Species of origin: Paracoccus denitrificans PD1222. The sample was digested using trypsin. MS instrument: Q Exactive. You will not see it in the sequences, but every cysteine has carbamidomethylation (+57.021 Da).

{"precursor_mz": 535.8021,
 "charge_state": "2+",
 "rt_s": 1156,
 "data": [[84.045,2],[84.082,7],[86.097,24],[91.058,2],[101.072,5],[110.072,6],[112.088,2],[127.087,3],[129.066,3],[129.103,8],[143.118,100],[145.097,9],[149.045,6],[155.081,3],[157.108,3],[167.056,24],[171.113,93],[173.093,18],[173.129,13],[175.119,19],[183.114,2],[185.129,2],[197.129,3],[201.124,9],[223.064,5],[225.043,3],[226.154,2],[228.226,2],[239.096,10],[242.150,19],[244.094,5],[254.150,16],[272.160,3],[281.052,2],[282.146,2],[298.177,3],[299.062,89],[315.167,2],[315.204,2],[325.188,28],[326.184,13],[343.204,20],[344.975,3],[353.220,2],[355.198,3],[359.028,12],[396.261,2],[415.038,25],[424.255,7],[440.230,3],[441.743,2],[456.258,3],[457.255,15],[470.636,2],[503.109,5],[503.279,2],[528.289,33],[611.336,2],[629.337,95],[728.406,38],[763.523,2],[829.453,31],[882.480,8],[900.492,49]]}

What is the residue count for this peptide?
It contains 11 residues.

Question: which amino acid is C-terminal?
R, that is, arginine.

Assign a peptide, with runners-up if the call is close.
AVATVTANPAR
Probability: 99%
Next best: -

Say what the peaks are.
143.118: a2; 629.337: y6; 171.113: b2; 900.492: y9; 528.289: y5; 829.453: y8; 325.188: b4-H2O; 175.119: y1; 242.150: b3; 173.093: internal-AT; 254.150: internal-VAT-H2O; 457.255: y4; 326.184: y3-NH3; 173.129: internal-TV-CO; 201.124: internal-TV; 145.097: internal-AT-CO; 882.480: y9-H2O; 424.255: b5-H2O; 272.160: internal-VAT; 155.081: internal-AT-H2O; 440.230: y4-NH3; 157.108: y1-H2O; 441.743: y9-H2O 2+; 183.114: internal-TV-H2O; 112.088: immonium R-NH3

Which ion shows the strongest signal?
The peak at m/z 143.118 is assigned to a2, which represents the first 2 residues (AV), charge 1+, minus CO.

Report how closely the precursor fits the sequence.
The calculated m/z comes out at 535.8013, for an error of +1.5 ppm.

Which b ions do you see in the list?
b2 and b3.